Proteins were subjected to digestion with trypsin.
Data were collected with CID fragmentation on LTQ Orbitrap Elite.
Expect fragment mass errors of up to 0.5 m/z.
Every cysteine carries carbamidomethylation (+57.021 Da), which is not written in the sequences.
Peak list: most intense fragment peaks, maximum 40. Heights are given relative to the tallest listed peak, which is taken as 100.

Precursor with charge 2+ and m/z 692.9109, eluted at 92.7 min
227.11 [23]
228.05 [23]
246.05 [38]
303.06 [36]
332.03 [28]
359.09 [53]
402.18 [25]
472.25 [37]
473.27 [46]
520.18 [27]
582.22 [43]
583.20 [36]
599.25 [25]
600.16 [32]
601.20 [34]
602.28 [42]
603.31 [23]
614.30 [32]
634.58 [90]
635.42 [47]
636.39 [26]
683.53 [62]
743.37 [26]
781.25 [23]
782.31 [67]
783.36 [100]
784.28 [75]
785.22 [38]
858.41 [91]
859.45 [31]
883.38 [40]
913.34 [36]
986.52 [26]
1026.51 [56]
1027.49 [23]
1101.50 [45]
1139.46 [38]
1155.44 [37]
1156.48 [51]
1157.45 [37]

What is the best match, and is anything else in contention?
1. GLIDKDEAAILVK (99%)

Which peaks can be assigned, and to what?
246.05 (y2), 359.09 (y3), 472.25 (y4), 614.30 (y6), 743.37 (y7), 858.41 (y8), 986.52 (y9), 1101.50 (y10), 913.34 (b9), 1026.51 (b10), 1139.46 (b11), 599.25 (y11-18^2 or y11-17^2), 683.53 (parent-18^2), 859.45 (y8 13C), 1027.49 (b10 13C)

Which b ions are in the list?
b9, b10 and b11.

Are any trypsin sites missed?
Total missed: 1 (after K5).